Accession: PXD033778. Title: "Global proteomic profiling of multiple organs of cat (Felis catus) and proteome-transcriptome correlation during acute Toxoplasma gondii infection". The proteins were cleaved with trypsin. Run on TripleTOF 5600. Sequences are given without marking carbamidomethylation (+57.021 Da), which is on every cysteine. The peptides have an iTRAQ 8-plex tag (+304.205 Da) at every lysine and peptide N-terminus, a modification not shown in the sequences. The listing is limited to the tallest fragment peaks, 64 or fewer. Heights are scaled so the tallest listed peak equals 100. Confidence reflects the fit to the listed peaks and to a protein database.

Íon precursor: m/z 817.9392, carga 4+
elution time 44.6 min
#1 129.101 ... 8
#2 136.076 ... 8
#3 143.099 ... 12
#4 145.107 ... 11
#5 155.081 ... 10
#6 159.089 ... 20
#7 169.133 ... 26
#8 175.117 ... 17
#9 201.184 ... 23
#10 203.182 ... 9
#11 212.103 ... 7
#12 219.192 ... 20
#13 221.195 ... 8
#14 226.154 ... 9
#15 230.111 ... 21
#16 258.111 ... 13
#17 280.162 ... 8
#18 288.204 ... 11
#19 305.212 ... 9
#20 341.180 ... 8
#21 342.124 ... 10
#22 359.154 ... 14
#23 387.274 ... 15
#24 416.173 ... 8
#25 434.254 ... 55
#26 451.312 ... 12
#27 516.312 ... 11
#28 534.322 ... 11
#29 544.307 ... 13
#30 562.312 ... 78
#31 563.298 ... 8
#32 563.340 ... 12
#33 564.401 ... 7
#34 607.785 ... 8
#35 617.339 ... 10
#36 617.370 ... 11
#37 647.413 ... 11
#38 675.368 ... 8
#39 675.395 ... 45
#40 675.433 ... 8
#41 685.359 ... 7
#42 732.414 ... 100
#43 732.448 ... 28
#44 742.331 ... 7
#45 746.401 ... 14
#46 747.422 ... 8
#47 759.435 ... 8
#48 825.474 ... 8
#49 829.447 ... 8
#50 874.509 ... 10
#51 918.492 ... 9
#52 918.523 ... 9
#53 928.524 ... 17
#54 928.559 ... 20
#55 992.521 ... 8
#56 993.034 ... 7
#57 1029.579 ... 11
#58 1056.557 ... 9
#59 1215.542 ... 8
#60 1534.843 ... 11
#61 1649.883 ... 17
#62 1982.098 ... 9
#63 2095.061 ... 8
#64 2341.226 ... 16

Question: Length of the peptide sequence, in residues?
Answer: 22 amino acid residues.

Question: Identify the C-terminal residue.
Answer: Arginine, symbol R.

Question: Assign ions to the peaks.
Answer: 732.41: b4, 562.31: b2, 434.25: b1, 675.40: b3, 230.11: internal TQ, 159.09: W immonium, 175.12: y1, 928.52: b6, 1649.88: y11, 2341.23: y16, 387.27: y3, 746.40: y6, 359.15: internal TQE, 544.31: b2-H2O, 516.31: y4, 647.41: a3, 1029.58: b7, 617.37: y5, 288.20: y2, 534.32: a2, 155.08: internal GP, 918.49: y12++, 305.21: intact tag, 1056.56: y14++, 2095.06: y14-NH3, 675.43: internal LEK, 759.44: y10-NH3++, 212.10: internal TQ-H2O

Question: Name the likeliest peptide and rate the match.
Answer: EQIGPVTQEFWDNLEKETEVLR (confidence 99%)

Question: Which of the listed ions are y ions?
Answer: y1, y2, y3, y4, y5, y6, y11, y12, y14 and y16.

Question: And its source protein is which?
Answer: Apolipoprotein A-I (APOA1, A0ABI7YH13), residues 135 to 156.

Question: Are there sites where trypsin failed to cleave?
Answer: 1, namely after K16.

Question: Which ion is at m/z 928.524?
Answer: For m/z 928.524, the assignment is b6: the first 6 residues (EQIGPV), charge 1+.